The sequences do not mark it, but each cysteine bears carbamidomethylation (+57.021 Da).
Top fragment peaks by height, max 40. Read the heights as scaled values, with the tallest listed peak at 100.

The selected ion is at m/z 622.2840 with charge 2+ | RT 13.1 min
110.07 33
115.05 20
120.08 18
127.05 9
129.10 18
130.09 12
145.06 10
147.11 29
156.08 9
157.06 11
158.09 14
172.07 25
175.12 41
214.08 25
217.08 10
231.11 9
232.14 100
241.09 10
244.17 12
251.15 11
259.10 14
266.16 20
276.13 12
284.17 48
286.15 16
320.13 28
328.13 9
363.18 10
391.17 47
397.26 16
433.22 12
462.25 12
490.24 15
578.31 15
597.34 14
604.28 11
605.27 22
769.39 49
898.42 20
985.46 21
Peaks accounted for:
110.07: immonium H
115.05: b2
129.10: y1-H2O
130.09: y1-NH3
147.11: y1
172.07: b3
231.11: a4
241.09: b4-H2O
259.10: b4
266.16: y2-H2O
284.17: y2
328.13: b5-H2O
397.26: y3
597.34: y5
769.39: y7
898.42: y8
985.46: y9
Candidate: GGGSSEGDAELHK (confidence 99%)
Chemical formula: C49H78N16O22
Theoretical neutral mass: 1242.5477 Da
Matched intensity: 44%
Precursor neutral mass: 1242.553 Da

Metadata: Organisms in this study: Caenorhabditis elegans and Homo sapiens. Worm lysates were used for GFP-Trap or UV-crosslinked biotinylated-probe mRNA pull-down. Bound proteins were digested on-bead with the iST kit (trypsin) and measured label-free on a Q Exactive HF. The proteins had been digested by trypsin. The fragmentation method was HCD, and the measurements were made on Q Exactive HF.